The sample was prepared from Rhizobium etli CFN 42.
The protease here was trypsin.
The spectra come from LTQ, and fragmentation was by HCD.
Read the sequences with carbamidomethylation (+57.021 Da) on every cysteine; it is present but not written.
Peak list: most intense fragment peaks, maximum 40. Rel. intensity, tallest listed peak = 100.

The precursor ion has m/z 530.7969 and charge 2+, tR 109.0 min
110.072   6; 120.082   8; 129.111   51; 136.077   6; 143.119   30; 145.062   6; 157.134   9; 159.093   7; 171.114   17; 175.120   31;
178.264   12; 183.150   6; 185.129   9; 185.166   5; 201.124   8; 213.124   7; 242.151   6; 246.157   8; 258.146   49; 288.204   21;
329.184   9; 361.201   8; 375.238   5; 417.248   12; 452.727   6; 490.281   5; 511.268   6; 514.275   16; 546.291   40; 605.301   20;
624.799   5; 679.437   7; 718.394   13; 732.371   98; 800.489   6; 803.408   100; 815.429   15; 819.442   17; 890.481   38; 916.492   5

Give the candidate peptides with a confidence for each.
AVATLDMLAR (prob. 0.99)

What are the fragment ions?
a2 = 143.119 | b2 = 171.114 | y1 = 175.120 | b3 = 242.151 | y2 = 246.157 | y4 = 490.281 | y6 = 718.394 | b8 = 815.429 | y7 = 819.442 | y8 = 890.481

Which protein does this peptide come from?
Chitooligosaccharide deacetylase (RHE_CH00942, Q2KBN3), residues 165 to 174.

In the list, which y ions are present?
y1, y2, y4, y6, y7 and y8.

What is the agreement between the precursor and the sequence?
Error +4.3 ppm vs. calculated m/z 530.7946.

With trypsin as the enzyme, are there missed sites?
No.